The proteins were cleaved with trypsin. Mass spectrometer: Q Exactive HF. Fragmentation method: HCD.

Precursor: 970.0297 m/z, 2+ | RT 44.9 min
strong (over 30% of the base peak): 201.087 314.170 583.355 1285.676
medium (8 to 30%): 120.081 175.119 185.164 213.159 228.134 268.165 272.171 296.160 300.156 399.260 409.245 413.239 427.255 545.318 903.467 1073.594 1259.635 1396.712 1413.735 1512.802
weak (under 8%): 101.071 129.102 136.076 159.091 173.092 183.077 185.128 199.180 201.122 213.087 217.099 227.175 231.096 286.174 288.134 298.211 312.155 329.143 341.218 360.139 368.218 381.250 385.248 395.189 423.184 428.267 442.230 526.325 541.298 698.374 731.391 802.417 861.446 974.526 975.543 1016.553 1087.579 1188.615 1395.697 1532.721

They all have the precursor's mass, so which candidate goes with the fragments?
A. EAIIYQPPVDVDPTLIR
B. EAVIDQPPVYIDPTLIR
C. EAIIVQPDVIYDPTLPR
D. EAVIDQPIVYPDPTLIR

Answer: C

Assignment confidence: 0.99
Explained peaks: 175.119 y1, 272.171 y2, 583.355 y5, 861.446 y7, 974.526 y8, 1073.594 y9, 1188.615 y10, 1285.676 y11, 1413.735 y12, 1512.802 y13, 201.087 b2, 314.170 b3, 427.255 b4, 526.325 b5, 1396.712 y12-NH3, 183.077 b2-H2O, 296.160 b3-H2O, 409.245 b4-H2O, 173.092 a2, 286.174 a3, 399.260 a4, 185.128 int. AI, 185.164 int. IV-CO, 199.180 int. II-CO, 213.087 int. PD, 213.159 int. IV, 227.175 int. II, 228.134 int. VQ, 298.211 int. AII, 312.155 int. PDV, 341.218 int. IVQ, 101.071 Imm-Q, 136.076 Imm-Y